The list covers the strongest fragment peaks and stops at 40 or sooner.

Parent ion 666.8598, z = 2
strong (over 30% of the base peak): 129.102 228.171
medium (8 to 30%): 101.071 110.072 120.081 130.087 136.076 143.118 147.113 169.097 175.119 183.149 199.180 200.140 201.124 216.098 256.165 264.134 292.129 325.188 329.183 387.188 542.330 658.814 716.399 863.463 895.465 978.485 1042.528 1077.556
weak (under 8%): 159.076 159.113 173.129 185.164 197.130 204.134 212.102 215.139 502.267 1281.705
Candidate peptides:
- [Carbamidomethyl]-VVVDFSSPNIAK, 0.70
- another sequence or form, 0.30
Neutral mass: 1331.705 Da
Matched peaks:
immonium F 120.081
a1+ 129.102
y1-NH3+ 130.087
y1+ 147.113
y2-H2O+ 200.140
y2-NH3+ 201.124
internal-PN 212.102
a2+ 228.171
b2+ 256.165
internal-PNI 325.188
y5+ 542.330
y7+ 716.399
y8+ 863.463
y9+ 978.485
y10+ 1077.556

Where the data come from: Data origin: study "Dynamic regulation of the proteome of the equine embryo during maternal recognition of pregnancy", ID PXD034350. The sample was prepared from Equus caballus. Experimental condition: material: embryo (conceptus). For digestion, trypsin was used. Spectra from Q Exactive HF, fragmentation method HCD.